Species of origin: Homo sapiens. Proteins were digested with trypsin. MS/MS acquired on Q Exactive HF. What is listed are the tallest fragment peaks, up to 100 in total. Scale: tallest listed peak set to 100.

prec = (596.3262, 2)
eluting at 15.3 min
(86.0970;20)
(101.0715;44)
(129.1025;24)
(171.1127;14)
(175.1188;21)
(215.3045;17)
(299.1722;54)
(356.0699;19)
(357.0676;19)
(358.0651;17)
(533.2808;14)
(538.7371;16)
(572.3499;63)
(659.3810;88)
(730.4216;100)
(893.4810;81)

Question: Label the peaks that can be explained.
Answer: {"y_1 +R": 175.1188, "y_5": 572.3499, "y_6 +S": 659.3810, "y_7 +A": 730.4216, "y_8 +Y": 893.4810, "b_2 +LG": 171.1127, "b_3 +Q": 299.1722, "immonium L/I": 86.0970, "immonium Q": 101.0715}

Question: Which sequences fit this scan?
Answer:
1. LGQYASPTAKR	99%

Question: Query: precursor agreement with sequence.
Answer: The mass error is -2.5 ppm, as the calculated m/z is 596.3277.